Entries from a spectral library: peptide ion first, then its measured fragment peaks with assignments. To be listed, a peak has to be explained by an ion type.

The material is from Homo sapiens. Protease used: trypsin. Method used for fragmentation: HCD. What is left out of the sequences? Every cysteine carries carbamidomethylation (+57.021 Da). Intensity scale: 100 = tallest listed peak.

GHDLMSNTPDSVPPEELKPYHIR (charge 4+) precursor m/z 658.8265
110.072	6	imm(H)
136.076	18	imm(Y)
175.119	8	y1
195.088	8	b2
213.087	8	internal-PD
282.109	6	internal-PDS-18
284.160	12	internal-SVP
300.119	8	internal-PDS
310.115	8	b3
423.199	9	b4
460.255	7	y11^3
554.241	9	b5
592.980	7	y15^3
641.351	13	y10^2
685.380	22	y5
689.878	100	y11^2
755.314	9	b7
840.441	7	y14^2
856.363	10	b8
888.969	14	y15^2
1378.748	12	y11
Conf.: 99%

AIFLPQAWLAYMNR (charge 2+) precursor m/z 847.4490
120.081	49	imm(F)
157.134	21	a2
175.120	4	y1
185.129	48	b2
198.124	4	internal-PQ-28
226.119	17	internal-PQ
233.166	12	internal-IF-28
261.160	6	internal-IF
289.163	3	y2
297.157	13	internal-PQA
332.198	80	b3
417.287	5	a4
420.204	6	y3
445.283	4	b4
483.237	5	internal-PQAW
583.267	8	y4
596.319	3	internal-PQAWL
616.799	6	y10-17^2
625.313	21	y10^2
654.304	15	y5
667.359	3	internal-PQAWLA
767.389	13	y6
953.469	19	y7
1024.505	18	y8
1152.564	8	y9
1232.593	4	y10-17
1249.618	100	y10
1362.705	6	y11
1509.771	5	y12
Conf.: 99%

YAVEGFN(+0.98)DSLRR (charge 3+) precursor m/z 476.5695
120.081	10	imm(F)
136.076	100	imm(Y)
143.118	9	internal-AV-28
171.113	5	internal-AV
175.120	14	y1
201.124	12	internal-SL
207.114	67	a2
229.119	8	internal-VE
235.108	52	b2
266.173	22	y4^2
286.141	4	internal-VEG
323.686	68	y5^2
334.178	3	b3
381.200	33	y6^2
454.736	6	y7^2
483.245	57	y8^2
514.314	5	y4-17
531.339	10	y4
538.762	20	y9-18^2
547.767	58	y9^2
588.294	5	y10-18^2
597.302	95	y10^2
629.337	4	y5-17
632.821	52	y11^2
646.366	11	y5
743.386	3	y6-18
744.370	9	y6-17
761.393	4	y6
948.461	6	y8-17
Conf.: 99%

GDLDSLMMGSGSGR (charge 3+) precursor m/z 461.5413
145.061	11	a2
173.056	9	b2
173.129	10	internal-SL-28
175.119	9	y1
201.124	12	internal-SL
251.622	8	y6-18^2
319.173	12	y3
376.195	35	y4
447.190	7	internal-DSLM
463.227	25	y5
502.238	19	y6-18
520.249	100	y6
583.275	11	b6-18
633.274	15	y7-18
651.289	42	y7
732.323	15	b7
764.320	6	y8-18
782.329	12	y8
Conf.: 99%

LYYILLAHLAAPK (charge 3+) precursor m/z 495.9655
110.072	11	imm(H)
129.103	9	y1-18
136.076	100	imm(Y)
147.113	9	y1
199.181	24	internal-IL-28
227.176	11	internal-IL
244.166	17	y2
249.160	80	a2
277.155	33	b2
299.140	13	internal-YY-28
322.188	10	internal-LAH
327.134	10	internal-YY
390.239	7	internal-YIL
393.224	7	internal-AHLA
410.757	6	y8^2
467.298	11	y9^2
499.324	6	y5
515.330	8	y10-17^2
577.346	12	b10-18^2
636.384	11	y6
707.422	18	y7
820.504	17	y8
933.590	22	y9
Conf.: 99%